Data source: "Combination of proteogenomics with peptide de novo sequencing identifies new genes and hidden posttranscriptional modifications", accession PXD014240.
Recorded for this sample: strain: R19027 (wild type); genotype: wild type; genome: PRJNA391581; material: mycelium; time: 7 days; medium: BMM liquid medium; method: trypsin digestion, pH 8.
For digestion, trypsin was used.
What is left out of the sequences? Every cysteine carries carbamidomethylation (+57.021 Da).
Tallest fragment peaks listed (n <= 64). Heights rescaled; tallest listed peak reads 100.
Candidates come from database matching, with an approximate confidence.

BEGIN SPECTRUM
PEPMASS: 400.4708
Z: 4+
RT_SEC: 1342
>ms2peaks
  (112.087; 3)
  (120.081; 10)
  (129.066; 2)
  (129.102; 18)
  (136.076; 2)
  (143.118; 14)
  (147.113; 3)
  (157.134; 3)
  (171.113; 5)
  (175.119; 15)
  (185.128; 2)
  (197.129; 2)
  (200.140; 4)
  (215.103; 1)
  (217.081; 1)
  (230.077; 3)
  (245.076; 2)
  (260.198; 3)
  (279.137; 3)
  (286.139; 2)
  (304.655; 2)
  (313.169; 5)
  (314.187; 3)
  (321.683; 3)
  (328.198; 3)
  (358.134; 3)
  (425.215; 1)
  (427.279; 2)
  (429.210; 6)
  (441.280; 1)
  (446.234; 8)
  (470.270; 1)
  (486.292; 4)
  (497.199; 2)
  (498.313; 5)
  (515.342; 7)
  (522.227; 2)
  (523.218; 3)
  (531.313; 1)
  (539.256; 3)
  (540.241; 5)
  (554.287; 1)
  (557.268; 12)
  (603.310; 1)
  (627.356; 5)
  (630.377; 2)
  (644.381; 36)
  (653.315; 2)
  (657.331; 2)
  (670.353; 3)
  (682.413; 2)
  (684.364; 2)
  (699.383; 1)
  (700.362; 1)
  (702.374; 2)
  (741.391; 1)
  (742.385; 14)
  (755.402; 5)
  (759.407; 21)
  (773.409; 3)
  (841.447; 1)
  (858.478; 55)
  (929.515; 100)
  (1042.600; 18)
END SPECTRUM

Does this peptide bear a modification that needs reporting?
Negative.

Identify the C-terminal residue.
Arginine (R).

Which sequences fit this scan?
AKNDQLAVDEALRR, probability 98%

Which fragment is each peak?
112.087 [imm. R-NH3] | 143.118 [internal AV-CO] | 157.134 [internal LA-CO] | 171.113 [internal AV] | 175.119 [y1+] | 185.128 [internal LA] | 200.140 [b2+] | 215.103 [internal VD] | 217.081 [internal DE-CO] | 230.077 [internal ND] | 245.076 [internal DE] | 279.137 [b5++] | 286.139 [internal AVD] | 358.134 [internal NDQ] | 427.279 [y3-NH3+] | 429.210 [b4+] | 470.270 [internal EALR] | 498.313 [y4-NH3+] | 515.342 [y4+] | 539.256 [b5-H2O+] | 540.241 [b5-NH3+] | 557.268 [b5+] | 627.356 [y5-NH3+] | 644.381 [y5+] | 670.353 [b6+] | 700.362 [y12++] | 741.391 [b7+] | 742.385 [y6-NH3+] | 759.407 [y6+] | 841.447 [y7-NH3+] | 858.478 [y7+] | 929.515 [y8+] | 1042.600 [y9+]